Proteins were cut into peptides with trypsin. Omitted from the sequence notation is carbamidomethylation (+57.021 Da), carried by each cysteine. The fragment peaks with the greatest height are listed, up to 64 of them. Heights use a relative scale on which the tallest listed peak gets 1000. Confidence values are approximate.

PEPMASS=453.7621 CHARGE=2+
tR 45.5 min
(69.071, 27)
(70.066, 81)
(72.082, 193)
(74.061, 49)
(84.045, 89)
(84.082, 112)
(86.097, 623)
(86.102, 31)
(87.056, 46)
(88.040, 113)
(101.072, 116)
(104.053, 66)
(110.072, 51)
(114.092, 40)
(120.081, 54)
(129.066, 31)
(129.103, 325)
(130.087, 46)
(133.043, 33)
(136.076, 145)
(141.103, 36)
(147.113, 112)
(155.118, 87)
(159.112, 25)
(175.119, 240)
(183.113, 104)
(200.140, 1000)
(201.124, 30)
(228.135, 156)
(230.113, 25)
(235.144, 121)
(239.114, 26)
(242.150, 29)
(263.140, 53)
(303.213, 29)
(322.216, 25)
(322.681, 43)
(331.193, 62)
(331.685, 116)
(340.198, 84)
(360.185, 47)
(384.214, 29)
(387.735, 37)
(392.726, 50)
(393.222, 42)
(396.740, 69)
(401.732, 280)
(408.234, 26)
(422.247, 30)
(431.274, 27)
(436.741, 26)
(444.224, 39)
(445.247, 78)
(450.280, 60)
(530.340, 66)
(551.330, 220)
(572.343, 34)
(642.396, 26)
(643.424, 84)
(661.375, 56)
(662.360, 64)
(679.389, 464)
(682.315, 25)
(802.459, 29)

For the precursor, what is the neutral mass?
905.510 Da, obtained as 2 × (m/z − 1.00728).

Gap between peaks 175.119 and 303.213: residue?
Observed difference: 128.094. Matching residue: lysine (K). Residue mass: 128.095.

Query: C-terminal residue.
Residue: arginine (R).

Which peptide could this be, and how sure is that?
NIQTFKR (99%)

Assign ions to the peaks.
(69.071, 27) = ?
(70.066, 81) = ?
(72.082, 193) = ?
(74.061, 49) = T immonium
(84.045, 89) = Q-NH3 immonium
(84.082, 112) = K-NH3 immonium
(86.097, 623) = L/I immonium
(86.102, 31) = ?
(87.056, 46) = a1
(88.040, 113) = ?
(101.072, 116) = Q immonium
(104.053, 66) = ?
(110.072, 51) = ?
(114.092, 40) = ?
(120.081, 54) = F immonium
(129.066, 31) = ?
(129.103, 325) = ?
(130.087, 46) = ?
(133.043, 33) = ?
(136.076, 145) = ?
(141.103, 36) = ?
(147.113, 112) = ?
(155.118, 87) = ?
(159.112, 25) = ?
(175.119, 240) = y1
(183.113, 104) = ?
(200.140, 1000) = a2
(201.124, 30) = ?
(228.135, 156) = b2
(230.113, 25) = internal QT
(235.144, 121) = ?
(239.114, 26) = ?
(242.150, 29) = internal IQ
(263.140, 53) = ?
(303.213, 29) = y2
(322.216, 25) = ?
(322.681, 43) = ?
(331.193, 62) = y5-H2O++
(331.685, 116) = y5-NH3++
(340.198, 84) = y5++
(360.185, 47) = ?
(384.214, 29) = ?
(387.735, 37) = y6-H2O++
(392.726, 50) = ?
(393.222, 42) = ?
(396.740, 69) = y6++
(401.732, 280) = ?
(408.234, 26) = ?
(422.247, 30) = ?
(431.274, 27) = ?
(436.741, 26) = ?
(444.224, 39) = ?
(445.247, 78) = p-NH3++
(450.280, 60) = y3
(530.340, 66) = ?
(551.330, 220) = y4
(572.343, 34) = ?
(642.396, 26) = ?
(643.424, 84) = ?
(661.375, 56) = y5-H2O
(662.360, 64) = y5-NH3
(679.389, 464) = y5
(682.315, 25) = ?
(802.459, 29) = ?

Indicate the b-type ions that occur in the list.
b2.

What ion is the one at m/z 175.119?
m/z 175.119, ion y1, the last residue (R), charge 1+.

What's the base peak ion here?
That's a2 at m/z 200.140, in other words the first 2 residues (NI), charge 1+, minus CO.

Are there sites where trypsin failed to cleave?
Cleavage did not occur after K6; the total is 1.